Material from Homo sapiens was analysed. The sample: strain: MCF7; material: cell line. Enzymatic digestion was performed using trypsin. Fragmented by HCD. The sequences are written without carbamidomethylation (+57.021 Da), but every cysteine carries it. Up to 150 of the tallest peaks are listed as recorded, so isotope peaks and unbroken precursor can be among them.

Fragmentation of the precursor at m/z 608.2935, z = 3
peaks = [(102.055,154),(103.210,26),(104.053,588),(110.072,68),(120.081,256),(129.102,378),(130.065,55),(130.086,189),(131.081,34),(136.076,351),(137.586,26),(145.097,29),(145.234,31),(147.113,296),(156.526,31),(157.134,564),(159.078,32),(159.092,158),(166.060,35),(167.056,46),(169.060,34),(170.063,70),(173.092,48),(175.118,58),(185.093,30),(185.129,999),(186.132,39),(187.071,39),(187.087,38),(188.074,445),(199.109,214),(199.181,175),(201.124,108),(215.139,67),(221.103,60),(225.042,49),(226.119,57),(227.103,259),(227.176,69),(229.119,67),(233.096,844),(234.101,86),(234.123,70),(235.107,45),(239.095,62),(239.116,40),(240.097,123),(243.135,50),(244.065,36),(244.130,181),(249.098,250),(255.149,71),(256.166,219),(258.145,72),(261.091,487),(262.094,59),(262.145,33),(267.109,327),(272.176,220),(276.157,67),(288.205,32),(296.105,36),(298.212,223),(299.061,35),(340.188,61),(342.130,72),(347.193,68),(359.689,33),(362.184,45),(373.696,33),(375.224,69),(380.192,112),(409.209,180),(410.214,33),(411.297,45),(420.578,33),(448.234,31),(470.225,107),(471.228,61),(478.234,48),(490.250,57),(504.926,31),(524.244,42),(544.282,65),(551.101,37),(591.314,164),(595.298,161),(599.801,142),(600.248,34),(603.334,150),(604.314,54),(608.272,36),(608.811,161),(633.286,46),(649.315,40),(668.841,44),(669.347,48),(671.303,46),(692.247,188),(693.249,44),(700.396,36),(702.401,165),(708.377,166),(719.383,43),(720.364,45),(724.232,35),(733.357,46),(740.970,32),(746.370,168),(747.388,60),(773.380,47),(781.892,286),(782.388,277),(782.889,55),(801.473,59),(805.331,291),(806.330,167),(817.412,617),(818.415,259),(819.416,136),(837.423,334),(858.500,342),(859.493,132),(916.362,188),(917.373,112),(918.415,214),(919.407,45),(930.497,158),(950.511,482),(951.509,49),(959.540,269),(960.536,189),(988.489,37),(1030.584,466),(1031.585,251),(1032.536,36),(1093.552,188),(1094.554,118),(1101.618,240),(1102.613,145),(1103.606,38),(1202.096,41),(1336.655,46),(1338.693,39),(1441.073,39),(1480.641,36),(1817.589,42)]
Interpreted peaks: 147.113 y1 +K; 276.157 y2 +E; 347.193 y3 +A; 478.234 y4 +M; 591.314 y5 +L; 720.364 y6 +E; 817.412 y7 +P; 409.209 y7(2+); 930.497 y8 +L; 1093.552 y9 +Y; 668.841 y11(2+) +N(deam)K; 733.357 y12(2+) +E; 781.892 y13(2+) +P; 261.091 b2 +ME; 129.102 y1-H2O; 130.086 y1-NH3; 258.145 y2-H2O; 773.380 y13-NH3(2+); 233.096 a2; 340.188 int LPE; 342.130 int PEN(deam); 470.225 int PEN(deam)K; 471.228 int PELM; 633.286 int PEN(deam)KY; 671.303 int PELMAE; 746.370 int PEN(deam)KYL; 102.055 Imm-E; 104.053 Imm-M; 136.076 Imm-Y; 234.101 a2 iso1; 262.094 b2 iso1; 669.347 y11(2+) iso1; 782.388 y13(2+) iso1; 782.889 y13(2+) iso2; 818.415 y7 iso1; 819.416 y7 iso2; 1094.554 y9 iso1
Rank 1: MEPEN(deam)KYLPELMAEK 0.99
Formula: C80H127N17O27S2
Precursor mass error: +3.2 ppm
Bonds covered: 12 of 14
Taxon: Homo sapiens
Measured neutral mass: 1821.859 Da
Order taken from the database: M1-E2, N5-K6